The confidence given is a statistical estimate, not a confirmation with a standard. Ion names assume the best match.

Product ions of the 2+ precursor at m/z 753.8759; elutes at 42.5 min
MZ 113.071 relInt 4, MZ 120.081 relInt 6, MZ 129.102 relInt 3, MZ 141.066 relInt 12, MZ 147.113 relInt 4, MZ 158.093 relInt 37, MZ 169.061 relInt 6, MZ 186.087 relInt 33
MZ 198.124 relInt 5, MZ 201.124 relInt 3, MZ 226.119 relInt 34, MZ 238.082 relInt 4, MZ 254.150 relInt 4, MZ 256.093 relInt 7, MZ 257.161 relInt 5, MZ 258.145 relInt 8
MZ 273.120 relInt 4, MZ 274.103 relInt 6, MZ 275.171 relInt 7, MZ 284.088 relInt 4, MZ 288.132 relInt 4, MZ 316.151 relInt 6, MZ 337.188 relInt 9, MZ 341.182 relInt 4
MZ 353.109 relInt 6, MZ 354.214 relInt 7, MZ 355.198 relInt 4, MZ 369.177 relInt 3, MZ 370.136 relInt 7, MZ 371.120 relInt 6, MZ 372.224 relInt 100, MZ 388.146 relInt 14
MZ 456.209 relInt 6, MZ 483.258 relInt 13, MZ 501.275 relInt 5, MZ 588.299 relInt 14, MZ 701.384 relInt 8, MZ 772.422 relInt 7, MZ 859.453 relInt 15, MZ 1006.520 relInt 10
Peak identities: y1 at 147.113, y2 at 275.171, y3 at 372.224, y5 at 588.299, y6 at 701.384, y7 at 772.422, y8 at 859.453, y9 at 1006.520, b2 at 186.087, b3 at 273.120, b4 at 388.146, y1-H2O at 129.102, y2-H2O at 257.161, y2-NH3 at 258.145, y3-H2O at 354.214, y3-NH3 at 355.198, y4-H2O at 483.258, b2-NH3 at 169.061, b3-NH3 at 256.093, b4-H2O at 370.136, b4-NH3 at 371.120, a2 at 158.093, PQ-CO internal at 198.124, LS internal at 201.124, PQ internal at 226.119, ASD internal at 274.103, SDL internal at 316.151, Imm-F at 120.081
Candidate sequences:
#1 NASDLFSALSEPQK	99%
PTMs: none; Monoisotopic mass: 1505.7362 Da; Precursor error: +0.7 ppm; Matched intensity: 85%; Backbone bonds with an ion: 11 of 13; Observed mass: 1505.737 Da; Stretches of unproven order: N1-A2, S10-E11

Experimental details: Experimental condition: run type: standard. Fragmentation: HCD. No biological sample was used; the peptides were synthesised.